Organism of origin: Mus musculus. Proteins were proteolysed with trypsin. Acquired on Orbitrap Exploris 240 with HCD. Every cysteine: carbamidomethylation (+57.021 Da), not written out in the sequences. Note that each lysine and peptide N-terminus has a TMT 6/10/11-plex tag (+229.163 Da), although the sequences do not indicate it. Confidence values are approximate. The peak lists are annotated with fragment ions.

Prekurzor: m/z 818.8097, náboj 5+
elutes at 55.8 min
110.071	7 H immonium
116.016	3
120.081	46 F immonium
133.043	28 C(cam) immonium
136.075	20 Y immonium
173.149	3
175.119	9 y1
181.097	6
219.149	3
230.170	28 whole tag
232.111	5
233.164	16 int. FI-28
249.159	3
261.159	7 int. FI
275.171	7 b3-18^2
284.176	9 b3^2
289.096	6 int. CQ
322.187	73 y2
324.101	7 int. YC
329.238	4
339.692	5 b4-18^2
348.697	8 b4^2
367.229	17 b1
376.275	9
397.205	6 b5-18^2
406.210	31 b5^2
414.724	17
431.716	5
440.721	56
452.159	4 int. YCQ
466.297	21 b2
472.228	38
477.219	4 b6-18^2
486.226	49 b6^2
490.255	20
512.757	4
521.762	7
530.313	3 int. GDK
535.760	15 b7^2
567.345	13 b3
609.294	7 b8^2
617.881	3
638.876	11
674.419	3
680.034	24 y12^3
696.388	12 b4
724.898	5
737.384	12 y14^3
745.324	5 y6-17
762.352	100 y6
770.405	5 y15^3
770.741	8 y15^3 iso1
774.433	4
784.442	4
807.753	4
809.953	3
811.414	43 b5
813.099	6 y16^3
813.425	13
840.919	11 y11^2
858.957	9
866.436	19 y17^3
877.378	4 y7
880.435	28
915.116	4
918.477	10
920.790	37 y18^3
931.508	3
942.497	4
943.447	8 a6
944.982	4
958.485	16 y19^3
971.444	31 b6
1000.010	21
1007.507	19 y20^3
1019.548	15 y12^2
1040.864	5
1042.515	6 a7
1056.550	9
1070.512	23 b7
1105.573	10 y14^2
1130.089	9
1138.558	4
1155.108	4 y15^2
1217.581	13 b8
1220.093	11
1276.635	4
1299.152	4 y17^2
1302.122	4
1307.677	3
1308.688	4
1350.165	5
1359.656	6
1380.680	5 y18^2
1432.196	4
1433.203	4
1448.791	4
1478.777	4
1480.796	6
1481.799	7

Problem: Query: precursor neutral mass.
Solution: 4089.012 Da, obtained as 5 × (m/z − 1.00728).

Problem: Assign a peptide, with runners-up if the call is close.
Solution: HVTEDCVFIYCQVGDKPYWKDPNNDFR 99%